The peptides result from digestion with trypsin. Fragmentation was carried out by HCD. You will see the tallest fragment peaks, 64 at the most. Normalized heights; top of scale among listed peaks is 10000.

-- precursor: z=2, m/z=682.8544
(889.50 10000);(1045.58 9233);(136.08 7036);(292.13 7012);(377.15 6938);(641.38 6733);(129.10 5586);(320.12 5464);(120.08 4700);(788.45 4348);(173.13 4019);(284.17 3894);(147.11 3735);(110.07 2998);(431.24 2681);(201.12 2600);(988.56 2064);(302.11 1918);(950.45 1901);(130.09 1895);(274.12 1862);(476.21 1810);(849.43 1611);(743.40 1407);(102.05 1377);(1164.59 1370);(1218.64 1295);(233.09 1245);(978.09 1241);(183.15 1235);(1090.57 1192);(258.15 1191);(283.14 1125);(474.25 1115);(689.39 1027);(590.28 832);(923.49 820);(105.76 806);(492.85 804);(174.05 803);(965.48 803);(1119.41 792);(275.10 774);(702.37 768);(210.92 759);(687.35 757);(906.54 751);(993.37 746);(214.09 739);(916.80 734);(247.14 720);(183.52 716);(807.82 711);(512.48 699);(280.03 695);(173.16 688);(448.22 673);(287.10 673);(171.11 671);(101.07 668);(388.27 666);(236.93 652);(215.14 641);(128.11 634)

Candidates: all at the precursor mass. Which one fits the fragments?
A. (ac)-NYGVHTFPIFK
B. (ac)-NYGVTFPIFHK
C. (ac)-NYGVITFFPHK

Answer: B, (ac)-NYGVTFPIFHK. Matched fragment ions of the b and y series: 7 for A, 11 for B and 8 for C.

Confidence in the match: 0.99
Interpreted peaks: 110.07 is imm H | 120.08 is imm F | 129.10 is y1-18 | 130.09 is y1-17 | 136.08 is imm Y | 147.11 is y1 | 173.13 is VT-28 internal | 201.12 is VT internal | 258.15 is GVT internal | 284.17 is y2 | 292.13 is a2 | 302.11 is b2-18 | 320.12 is b2 | 377.15 is b3 | 431.24 is y3 | 448.22 is a4 | 476.21 is b4 | 641.38 is y5 | 788.45 is y6 | 889.50 is y7 | 988.56 is y8 | 1045.58 is y9